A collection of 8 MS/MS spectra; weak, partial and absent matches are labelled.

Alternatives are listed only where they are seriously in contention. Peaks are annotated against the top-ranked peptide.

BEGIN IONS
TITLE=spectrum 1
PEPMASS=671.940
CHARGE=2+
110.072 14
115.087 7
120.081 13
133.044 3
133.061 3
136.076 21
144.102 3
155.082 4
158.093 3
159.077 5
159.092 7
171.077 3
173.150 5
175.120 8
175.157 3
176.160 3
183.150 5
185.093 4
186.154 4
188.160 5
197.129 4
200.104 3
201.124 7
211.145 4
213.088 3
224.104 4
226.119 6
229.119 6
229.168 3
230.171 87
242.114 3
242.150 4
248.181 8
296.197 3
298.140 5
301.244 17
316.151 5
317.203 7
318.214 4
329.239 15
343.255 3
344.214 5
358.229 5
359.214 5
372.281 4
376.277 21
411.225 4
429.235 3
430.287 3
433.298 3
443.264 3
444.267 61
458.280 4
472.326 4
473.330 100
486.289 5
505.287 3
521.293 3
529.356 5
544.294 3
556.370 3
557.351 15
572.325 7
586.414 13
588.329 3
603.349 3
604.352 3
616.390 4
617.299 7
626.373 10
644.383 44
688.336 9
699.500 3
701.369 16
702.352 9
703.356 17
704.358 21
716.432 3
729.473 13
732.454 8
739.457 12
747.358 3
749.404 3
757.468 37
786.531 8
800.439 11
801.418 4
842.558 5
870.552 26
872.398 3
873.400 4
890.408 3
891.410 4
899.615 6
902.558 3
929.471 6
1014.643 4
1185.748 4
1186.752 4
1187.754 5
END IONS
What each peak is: y1 +K(tmt) at 376.28, y2 +P at 473.33, y3 +L at 586.41, y4 +L at 699.50, y5 +S at 786.53, y6 +I at 899.62, y7 +N(deam) at 1014.64, b1 +(tmt)-V at 329.24, b2 +N(deam) at 444.27, b3 +I at 557.35, b4 +S at 644.38, b5 +L at 757.47, b6 +L at 870.55, b4-H2O at 626.37, b5-H2O at 739.46, a1 at 301.24, a3 at 529.36, a4 at 616.39, a5 at 729.47, a6 at 842.56, internal-LP-CO at 183.15, internal-IS at 201.12, internal-LP at 211.15, internal-N(deam)I at 229.12, internal-N(deam)IS-H2O at 298.14, internal-N(deam)IS at 316.15, internal-N(deam)ISL at 429.24, intact tag at 230.17
Rank 1: (tmt)-VN(deam)ISLLPK(tmt), 99%
Modified residues: a TMT 6/10/11-plex tag on the N-terminus, deamidation on N2 and a TMT 6/10/11-plex tag on K8; Protein's organism: Mus musculus

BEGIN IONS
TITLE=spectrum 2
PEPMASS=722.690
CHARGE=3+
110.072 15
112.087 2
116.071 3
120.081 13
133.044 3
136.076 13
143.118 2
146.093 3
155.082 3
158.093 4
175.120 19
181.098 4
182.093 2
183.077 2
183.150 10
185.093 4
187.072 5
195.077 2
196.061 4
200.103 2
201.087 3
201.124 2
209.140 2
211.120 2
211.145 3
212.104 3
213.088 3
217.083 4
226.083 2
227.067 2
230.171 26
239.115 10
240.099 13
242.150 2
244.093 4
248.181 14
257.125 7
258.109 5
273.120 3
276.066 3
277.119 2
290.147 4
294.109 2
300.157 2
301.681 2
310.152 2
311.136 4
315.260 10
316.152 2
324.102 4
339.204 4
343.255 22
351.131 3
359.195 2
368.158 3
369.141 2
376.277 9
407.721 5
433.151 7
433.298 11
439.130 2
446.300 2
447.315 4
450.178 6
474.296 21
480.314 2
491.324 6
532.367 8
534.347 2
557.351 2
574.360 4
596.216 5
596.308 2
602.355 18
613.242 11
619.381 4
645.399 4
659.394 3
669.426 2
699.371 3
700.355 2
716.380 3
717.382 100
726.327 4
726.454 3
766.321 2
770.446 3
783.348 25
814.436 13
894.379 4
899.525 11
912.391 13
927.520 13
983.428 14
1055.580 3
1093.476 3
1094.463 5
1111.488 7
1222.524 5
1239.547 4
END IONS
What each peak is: y1 +R at 175.12, y2 +N(deam) at 290.15, y3 +C(cam) at 450.18, y4 +Y at 613.24, y5 +L at 726.33, y6 +G at 783.35, y7 +E at 912.39, y8 +A at 983.43, y9 +Q at 1111.49, y10 +Q at 1239.55, b1 +(tmt)-I at 343.26, b2 +M at 474.30, b3 +Q at 602.36, b4 +D at 717.38, b5 +P at 814.44, b6 +I at 927.52, b7 +Q at 1055.58, y1-NH3 at 158.09, y2-NH3 at 273.12, y3-NH3 at 433.15, y4-NH3 at 596.22, y6-NH3 at 766.32, y7-H2O at 894.38, y9-H2O at 1093.48, y9-NH3 at 1094.46, y10-NH3 at 1222.52, b4-H2O at 699.37, b4-NH3 at 700.36, a1 at 315.26, a2 at 446.30, a3 at 574.36, a6 at 899.53, internal-AE-H2O at 183.08, internal-PI-CO at 183.15, internal-DP-CO at 185.09, internal-EG at 187.07, internal-QA at 200.10, internal-AE at 201.09, internal-PI at 211.15, internal-DP at 213.09, internal-AEG-H2O at 240.10, internal-IQ at 242.15, internal-QD at 244.09, internal-QQ at 257.13, internal-AEG at 258.11, internal-C(cam)N(deam) at 276.07, internal-EGL at 300.16, internal-YC(cam) at 324.10, internal-PIQ at 339.20, internal-YC(cam)N(deam) at 439.13, imm. R-NH3 at 112.09, imm. C(cam) at 133.04, imm. Y at 136.08, intact tag at 230.17
Rank 1: (tmt)-IMQDPIQQAEGLYC(cam)N(deam)R, 99%
Modified residues: a TMT 6/10/11-plex tag on the N-terminus, carbamidomethylation on C14 and deamidation on N15; Protein's organism: Mus musculus

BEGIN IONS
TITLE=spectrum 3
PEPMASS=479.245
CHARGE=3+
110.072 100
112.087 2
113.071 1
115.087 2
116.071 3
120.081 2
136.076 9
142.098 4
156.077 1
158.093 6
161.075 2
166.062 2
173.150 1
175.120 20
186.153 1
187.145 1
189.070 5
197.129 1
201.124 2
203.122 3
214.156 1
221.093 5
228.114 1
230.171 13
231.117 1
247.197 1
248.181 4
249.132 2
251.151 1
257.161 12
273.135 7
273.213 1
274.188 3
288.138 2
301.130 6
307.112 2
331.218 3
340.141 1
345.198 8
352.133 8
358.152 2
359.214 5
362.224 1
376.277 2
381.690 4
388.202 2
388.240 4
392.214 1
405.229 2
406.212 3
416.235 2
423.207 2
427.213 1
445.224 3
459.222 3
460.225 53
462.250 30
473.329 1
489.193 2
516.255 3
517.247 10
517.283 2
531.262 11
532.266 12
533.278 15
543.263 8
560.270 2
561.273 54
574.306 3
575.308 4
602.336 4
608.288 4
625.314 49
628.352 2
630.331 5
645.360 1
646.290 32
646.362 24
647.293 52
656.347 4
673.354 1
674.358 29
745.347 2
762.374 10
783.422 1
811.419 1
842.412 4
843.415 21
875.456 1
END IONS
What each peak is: y1 +R at 175.12, y2 +V at 274.19, y3 +M at 405.23, y4 +G at 462.25, y5 +Y at 625.31, y6 +H at 762.37, y6++ at 381.69, y7 +L at 875.46, b1 +(tmt)-N(deam) at 345.20, b2 +D at 460.23, b3 +T at 561.27, b4 +L at 674.36, b5 +H at 811.42, b5++ at 406.21, b7++ +YG at 516.26, y1-NH3 at 158.09, y2-NH3 at 257.16, y3-NH3 at 388.20, y4-NH3 at 445.22, y5-NH3 at 608.29, y6-NH3 at 745.35, b3-H2O at 543.26, b4-H2O at 656.35, a3 at 533.28, a4 at 646.36, a5 at 783.42, internal-GM-CO at 161.08, internal-GM at 189.07, internal-MV-CO at 203.12, internal-YG at 221.09, internal-MV at 231.12, internal-LH at 251.15, internal-HY-CO at 273.14, internal-GMV at 288.14, internal-HY at 301.13, internal-YGM at 352.13, internal-HYG at 358.15, internal-HYGM at 489.19, imm. H at 110.07, imm. R-NH3 at 112.09, imm. Y at 136.08, intact tag at 230.17
Rank 1: (tmt)-N(deam)DTLHYGMVR, 99%
Modified residues: a TMT 6/10/11-plex tag on the N-terminus and deamidation on N1; Protein's organism: Mus musculus

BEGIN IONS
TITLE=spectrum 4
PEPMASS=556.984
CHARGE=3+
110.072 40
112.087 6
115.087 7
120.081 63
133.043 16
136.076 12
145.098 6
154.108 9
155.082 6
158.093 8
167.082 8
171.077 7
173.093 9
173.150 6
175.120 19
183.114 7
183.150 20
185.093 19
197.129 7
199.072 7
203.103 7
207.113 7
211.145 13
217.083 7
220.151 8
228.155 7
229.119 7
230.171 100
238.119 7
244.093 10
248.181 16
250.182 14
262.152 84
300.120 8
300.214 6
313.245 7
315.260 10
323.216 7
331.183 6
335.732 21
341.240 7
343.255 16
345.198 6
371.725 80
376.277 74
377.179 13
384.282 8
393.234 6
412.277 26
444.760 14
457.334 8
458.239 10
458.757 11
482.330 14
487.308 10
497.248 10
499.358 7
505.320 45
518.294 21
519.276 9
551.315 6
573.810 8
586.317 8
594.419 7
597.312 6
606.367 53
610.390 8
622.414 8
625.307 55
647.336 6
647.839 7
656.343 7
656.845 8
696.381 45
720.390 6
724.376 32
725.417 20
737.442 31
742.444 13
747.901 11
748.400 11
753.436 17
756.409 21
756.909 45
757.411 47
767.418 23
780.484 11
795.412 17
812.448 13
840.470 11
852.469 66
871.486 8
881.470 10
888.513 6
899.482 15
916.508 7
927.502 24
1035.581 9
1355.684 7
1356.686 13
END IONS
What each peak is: y1 +K(tmt) at 376.28, y2 +E at 505.32, y3 +T at 606.37, y4 +F at 753.44, y5 +S at 840.47, y6 +S at 927.50, b1 +(tmt)-I at 343.26, b2 +R at 499.36, b2++ at 250.18, b4 +QN(deam) at 742.44, b4++ at 371.73, b6 +SS at 916.51, b6++ at 458.76, b9++ +FTE at 647.34, y2-H2O at 487.31, b2-NH3 at 482.33, b3-NH3 at 610.39, b4-NH3 at 725.42, b5-NH3 at 812.45, b6-NH3 at 899.48, b8-H2O++ at 573.81, a1 at 315.26, a6 at 888.51, imm. R-NH3 at 112.09, imm. F at 120.08, intact tag at 230.17, b9++ isotope at 647.84
Rank 1: (tmt)-IRQN(deam)SSFTEK(tmt), 80%; else (tmt)-IRQ(deam)NSSFTEK(tmt), 15%
Positional isomers that this scan does not fully resolve.
Protein's organism: Mus musculus

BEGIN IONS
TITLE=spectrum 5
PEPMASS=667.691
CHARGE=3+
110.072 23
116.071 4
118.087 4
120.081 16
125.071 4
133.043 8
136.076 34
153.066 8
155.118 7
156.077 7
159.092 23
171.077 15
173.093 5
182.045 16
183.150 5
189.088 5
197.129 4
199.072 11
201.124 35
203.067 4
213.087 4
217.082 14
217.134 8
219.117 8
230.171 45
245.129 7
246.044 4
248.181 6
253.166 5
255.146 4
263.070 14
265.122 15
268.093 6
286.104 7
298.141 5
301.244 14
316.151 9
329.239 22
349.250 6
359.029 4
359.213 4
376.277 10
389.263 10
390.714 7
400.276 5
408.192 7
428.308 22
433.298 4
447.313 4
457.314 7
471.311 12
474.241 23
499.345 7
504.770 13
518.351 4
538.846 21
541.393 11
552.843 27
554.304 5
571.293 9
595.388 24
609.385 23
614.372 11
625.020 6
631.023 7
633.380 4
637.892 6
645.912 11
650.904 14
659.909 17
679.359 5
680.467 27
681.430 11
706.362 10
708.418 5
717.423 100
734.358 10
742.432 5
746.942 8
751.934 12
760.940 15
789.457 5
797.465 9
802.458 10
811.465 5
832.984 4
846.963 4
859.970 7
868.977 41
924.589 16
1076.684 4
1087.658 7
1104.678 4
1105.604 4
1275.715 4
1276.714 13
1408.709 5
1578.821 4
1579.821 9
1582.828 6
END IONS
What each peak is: y1 +V at 118.09, y2 +M(ox) at 265.12, b1 +(tmt)-V at 329.24, b2 +V at 428.31, b3 +I at 541.39, b4++ +R at 349.25, b6++ +PF at 471.31, b7 +Y at 1104.68, b7++ at 552.84, b8++ +L at 609.39, b9++ +T at 659.91, b10++ +N(deam) at 717.42, b11++ +S at 760.94, b12++ +T at 811.47, b13++ +D at 868.98, y2-CH4SO at 201.12, y3-CH4SO at 316.15, b4-NH3 at 680.47, b5-NH3++ at 389.26, b6-NH3 at 924.59, b7-NH3 at 1087.66, b9-H2O++ at 650.90, b10-H2O++ at 708.42, b11-H2O++ at 751.93, b12-H2O++ at 802.46, b13-H2O++ at 859.97, a1 at 301.24, a7 at 1076.68, internal-ST-H2O at 171.08, internal-ST at 189.09, internal-TN(deam)-H2O at 199.07, internal-N(deam)S at 203.07, internal-TN(deam) at 217.08, internal-PF-CO at 217.13, internal-PF at 245.13, internal-DM(ox) at 263.07, internal-PFY at 408.19, imm. F at 120.08, imm. Y at 136.08, intact tag at 230.17
Rank 1: (tmt)-VVIRPFYLTN(deam)STDM(ox)V, 99%
Modified residues: a TMT 6/10/11-plex tag on the N-terminus, deamidation on N10 and oxidation on M14; Protein's organism: Mus musculus

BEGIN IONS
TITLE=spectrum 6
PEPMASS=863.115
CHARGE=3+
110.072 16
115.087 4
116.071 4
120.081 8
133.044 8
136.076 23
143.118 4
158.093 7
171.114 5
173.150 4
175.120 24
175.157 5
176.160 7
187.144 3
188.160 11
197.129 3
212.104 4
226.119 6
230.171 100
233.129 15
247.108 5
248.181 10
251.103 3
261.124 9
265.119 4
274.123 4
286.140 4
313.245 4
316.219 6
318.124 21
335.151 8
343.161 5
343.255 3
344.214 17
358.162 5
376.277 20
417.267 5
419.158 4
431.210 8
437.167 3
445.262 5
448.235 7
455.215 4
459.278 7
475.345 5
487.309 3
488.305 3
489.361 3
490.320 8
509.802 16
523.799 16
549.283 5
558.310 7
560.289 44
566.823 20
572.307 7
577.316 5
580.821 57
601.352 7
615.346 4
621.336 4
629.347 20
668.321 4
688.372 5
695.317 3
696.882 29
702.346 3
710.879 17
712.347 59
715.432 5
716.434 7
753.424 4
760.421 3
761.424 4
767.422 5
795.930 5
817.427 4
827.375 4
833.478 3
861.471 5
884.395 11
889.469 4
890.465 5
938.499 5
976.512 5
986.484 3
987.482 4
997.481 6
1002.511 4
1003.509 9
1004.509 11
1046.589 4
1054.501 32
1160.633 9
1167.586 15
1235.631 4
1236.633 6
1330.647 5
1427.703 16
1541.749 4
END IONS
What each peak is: y1 +R at 175.12, y2 +C(cam) at 335.15, y3 +L at 448.24, y4 +T at 549.28, y5 +Y at 712.35, y6 +N(deam) at 827.38, y7 +G at 884.40, y8 +L at 997.48, y9 +G at 1054.50, y10 +I at 1167.59, y11 +Y at 1330.65, y12 +P at 1427.70, y13 +N at 1541.75, b1 +(tmt)-N at 344.21, b2 +T at 445.26, b3 +D at 560.29, b4++ +K(tmt) at 459.28, b5 +E at 1046.59, b5++ at 523.80, b6 +N at 1160.63, b6++ at 580.82, b7++ +P at 629.35, b8++ +Y at 710.88, b9++ +I at 767.42, b10++ +G at 795.93, b13++ +LGN(deam) at 938.50, y1-NH3 at 158.09, y2-NH3 at 318.12, y3-NH3 at 431.21, y5-NH3 at 695.32, b6-NH3++ at 572.31, a1 at 316.22, a2 at 417.27, internal-IG-CO at 143.12, internal-IG at 171.11, internal-NP at 212.10, internal-PY-CO at 233.13, internal-YT-H2O at 247.11, internal-PY at 261.12, internal-YT at 265.12, internal-LC(cam) at 274.12, internal-LGN(deam) at 286.14, internal-GLGN(deam) at 343.16, internal-GN(deam)YT at 437.17, internal-K(tmt)E at 487.31, internal-K(tmt)EN at 601.35, imm. C(cam) at 133.04, imm. Y at 136.08, intact tag at 230.17
Rank 1: (tmt)-NTDK(tmt)ENPYIGLGN(deam)YTLC(cam)R, 99%
Modified residues: a TMT 6/10/11-plex tag on the N-terminus, a TMT 6/10/11-plex tag on K4, deamidation on N13 and carbamidomethylation on C17; Protein's organism: Mus musculus

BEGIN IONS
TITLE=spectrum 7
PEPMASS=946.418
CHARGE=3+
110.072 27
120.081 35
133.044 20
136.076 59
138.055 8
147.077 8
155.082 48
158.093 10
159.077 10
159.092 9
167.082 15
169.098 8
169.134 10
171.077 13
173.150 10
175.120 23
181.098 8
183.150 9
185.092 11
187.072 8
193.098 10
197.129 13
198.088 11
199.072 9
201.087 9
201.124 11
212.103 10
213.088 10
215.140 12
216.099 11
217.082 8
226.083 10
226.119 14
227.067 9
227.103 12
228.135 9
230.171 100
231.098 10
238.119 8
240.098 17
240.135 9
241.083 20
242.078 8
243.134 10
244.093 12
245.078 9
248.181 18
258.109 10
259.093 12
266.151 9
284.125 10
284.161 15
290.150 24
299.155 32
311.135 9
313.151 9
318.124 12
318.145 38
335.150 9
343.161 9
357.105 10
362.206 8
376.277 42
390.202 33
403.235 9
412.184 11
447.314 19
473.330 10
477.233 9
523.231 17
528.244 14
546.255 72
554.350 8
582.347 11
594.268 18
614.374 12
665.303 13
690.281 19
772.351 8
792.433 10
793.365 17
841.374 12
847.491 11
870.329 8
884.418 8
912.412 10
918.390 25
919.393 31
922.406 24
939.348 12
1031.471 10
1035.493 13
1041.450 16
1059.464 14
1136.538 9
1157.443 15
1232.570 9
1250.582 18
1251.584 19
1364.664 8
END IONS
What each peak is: y1 +R at 175.12, y2 +C(cam) at 335.15, y4 +ST at 523.23, y5 +A at 594.27, y6 +A at 665.30, y7 +Q at 793.37, y8 +E at 922.41, y9 +L at 1035.49, y10 +T at 1136.54, y11 +N at 1250.58, b1 +(tmt)-C(cam) at 390.20, b2 +S at 477.23, b5 +S(ph)PE at 870.33, b8 +SAE at 1157.44, y1-NH3 at 158.09, y2-NH3 at 318.12, y11-H2O at 1232.57, b3-H3PO4 at 546.26, b5-H3PO4 at 772.35, b6-H2O at 939.35, b8-H3PO4 at 1059.46, a1 at 362.21, internal-EPG at 284.13, internal-PGY at 318.15, imm. C(cam) at 133.04, imm. Y at 136.08, intact tag at 230.17, y11 isotope at 1251.58
Rank 1: (tmt)-C(cam)SS(ph)PESAEPGYINTLEQAASTC(cam)R, 95%
Modified residues: a TMT 6/10/11-plex tag on the N-terminus, carbamidomethylation on C1, phosphorylation on S3 and carbamidomethylation on C22; Protein's organism: Mus musculus

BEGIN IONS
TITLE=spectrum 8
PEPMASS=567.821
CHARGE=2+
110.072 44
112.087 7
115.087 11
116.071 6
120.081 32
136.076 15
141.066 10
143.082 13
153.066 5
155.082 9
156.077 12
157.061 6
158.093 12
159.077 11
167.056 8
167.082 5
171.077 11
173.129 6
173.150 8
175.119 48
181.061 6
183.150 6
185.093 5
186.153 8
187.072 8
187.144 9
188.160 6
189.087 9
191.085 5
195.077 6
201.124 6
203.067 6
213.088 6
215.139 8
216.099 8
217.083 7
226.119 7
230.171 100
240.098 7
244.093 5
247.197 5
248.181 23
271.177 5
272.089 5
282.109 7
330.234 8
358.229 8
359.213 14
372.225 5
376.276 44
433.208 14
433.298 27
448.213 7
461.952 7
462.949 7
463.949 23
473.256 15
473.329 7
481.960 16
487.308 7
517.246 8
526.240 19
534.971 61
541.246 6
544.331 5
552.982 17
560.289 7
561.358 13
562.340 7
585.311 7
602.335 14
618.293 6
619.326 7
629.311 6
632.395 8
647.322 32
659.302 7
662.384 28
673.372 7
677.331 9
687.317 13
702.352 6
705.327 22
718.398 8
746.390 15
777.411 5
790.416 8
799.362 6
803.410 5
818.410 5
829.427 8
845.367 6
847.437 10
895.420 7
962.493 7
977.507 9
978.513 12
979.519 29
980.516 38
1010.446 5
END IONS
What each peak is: y1 +R at 175.12, y6 at 662.38, y7 +N(deam) at 777.41, b1 +(tmt)-Q at 358.23, b2 +N(deam) at 473.26, b3 +S at 560.29, b4 +S at 647.32, b5 +V at 746.39, b6 +T at 847.44, y1-NH3 at 158.09, y2-NH3 at 271.18, y3-NH3 at 372.23, b4-H2O at 629.31, b6-H2O at 829.43, a1 at 330.23, a4 at 619.33, a5 at 718.40, imm. R-NH3 at 112.09, intact tag at 230.17
Rank 1: (tmt)-QN(deam)SSVTLR, 95%; else (tmt)-Q(deam)NSSVTLR, 5%
Positional isomers that this scan does not fully resolve.
Modified residues: a TMT 6/10/11-plex tag on the N-terminus and deamidation on N2; Protein's organism: Mus musculus

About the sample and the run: This sample is of Mus musculus origin. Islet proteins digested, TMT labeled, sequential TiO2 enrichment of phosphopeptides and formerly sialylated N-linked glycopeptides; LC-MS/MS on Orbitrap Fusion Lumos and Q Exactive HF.